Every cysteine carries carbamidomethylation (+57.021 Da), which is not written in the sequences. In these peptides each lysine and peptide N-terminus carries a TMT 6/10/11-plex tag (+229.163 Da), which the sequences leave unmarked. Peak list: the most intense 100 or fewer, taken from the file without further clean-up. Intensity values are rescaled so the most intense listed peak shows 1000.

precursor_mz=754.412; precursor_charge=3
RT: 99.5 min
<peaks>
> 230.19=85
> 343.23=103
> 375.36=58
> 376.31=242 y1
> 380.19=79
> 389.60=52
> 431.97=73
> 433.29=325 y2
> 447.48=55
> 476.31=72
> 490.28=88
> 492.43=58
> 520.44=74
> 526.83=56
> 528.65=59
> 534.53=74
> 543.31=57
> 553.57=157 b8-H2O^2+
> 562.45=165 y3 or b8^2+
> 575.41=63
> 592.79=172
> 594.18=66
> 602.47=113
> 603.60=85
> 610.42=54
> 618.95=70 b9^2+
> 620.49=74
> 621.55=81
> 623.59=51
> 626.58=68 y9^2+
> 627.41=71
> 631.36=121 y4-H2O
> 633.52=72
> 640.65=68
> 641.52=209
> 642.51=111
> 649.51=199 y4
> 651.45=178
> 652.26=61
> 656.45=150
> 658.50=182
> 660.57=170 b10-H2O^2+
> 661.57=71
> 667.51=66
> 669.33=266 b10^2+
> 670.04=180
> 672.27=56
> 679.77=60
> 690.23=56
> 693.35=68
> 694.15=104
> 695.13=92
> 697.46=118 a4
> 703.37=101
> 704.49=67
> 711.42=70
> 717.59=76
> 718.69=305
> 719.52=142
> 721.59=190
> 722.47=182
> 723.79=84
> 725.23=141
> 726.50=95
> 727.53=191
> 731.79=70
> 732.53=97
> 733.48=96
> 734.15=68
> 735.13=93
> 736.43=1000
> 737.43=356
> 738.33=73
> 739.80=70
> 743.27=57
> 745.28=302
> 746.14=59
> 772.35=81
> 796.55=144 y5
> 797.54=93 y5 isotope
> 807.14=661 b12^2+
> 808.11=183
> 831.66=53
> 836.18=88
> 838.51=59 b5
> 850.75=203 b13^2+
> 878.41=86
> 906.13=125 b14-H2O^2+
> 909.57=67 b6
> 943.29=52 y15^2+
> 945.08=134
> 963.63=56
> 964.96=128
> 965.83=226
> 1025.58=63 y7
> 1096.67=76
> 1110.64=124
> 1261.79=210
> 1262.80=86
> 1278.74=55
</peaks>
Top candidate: M(+15.99)NFSIATLLTQFSEGK [90%]
Mods: oxidation on M1; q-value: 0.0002; Neutral mass: 2260.214 Da

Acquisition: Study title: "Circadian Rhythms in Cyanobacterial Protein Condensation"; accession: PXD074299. Source organism: Synechococcus elongatus PCC 7942 = FACHB-805. Experimental condition: strain: PCC 7942; time: dusk; extract: insoluble pellet fraction. For digestion, trypsin was used. Instrument = Orbitrap Fusion Lumos; fragmentation = CID. The fragment scans are low resolution (about ±0.5 m/z).